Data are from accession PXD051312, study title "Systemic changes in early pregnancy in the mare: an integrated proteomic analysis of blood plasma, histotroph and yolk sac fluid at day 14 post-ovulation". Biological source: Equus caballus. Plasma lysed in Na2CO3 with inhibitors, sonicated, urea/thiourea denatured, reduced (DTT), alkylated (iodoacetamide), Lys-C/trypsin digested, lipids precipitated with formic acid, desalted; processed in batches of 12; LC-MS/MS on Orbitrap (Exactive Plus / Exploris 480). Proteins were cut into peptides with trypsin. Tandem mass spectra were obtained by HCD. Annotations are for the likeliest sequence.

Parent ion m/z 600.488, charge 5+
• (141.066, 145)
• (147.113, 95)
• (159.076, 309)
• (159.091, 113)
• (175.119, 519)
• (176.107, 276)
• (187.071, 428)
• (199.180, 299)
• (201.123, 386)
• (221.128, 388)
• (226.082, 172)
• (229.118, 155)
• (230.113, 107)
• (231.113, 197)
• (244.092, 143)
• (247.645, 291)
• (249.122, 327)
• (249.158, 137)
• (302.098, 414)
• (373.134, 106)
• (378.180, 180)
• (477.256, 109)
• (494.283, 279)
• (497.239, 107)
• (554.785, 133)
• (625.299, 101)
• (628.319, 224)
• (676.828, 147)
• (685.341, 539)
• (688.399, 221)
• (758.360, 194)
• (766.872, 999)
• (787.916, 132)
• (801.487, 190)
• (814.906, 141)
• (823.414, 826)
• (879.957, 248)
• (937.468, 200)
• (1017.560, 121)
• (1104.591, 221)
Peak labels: 175.119 = y1 +R | 494.283 = y3 +YR | 247.645 = y3(2+) | 554.785 = y8(2+) | 628.319 = y9(2+) +F | 685.341 = y10(2+) +N | 766.872 = y11(2+) +Y | 823.414 = y12(2+) +L | 879.957 = y13(2+) +I | 937.468 = y14(2+) +D | 249.122 = b2 +FT | 497.239 = b4 +FT | 625.299 = b5 +Q | 477.256 = y3-17 | 676.828 = y10-17(2+) | 758.360 = y11-17(2+) | 814.906 = y12-17(2+) | 231.113 = b2-18 | 378.180 = b3-18 | 221.128 = a2 | 159.076 = internal-AD-28 | 187.071 = internal-AD | 201.123 = internal-DI-28 | 226.082 = internal-NE-18 | 229.118 = internal-DI | 230.113 = internal-TQ | 244.092 = internal-NE | 302.098 = internal-DAD | 373.134 = internal-ADAD
Candidates, best first:
1. FTFTQNEADADILYNFSHFKDYRR (near certain)
PTMs: none
From protein: Tubulin tyrosine ligase like 12 (TTLL12, F6WRP1)
Organism: Equus caballus
Observed mass: 2997.404 Da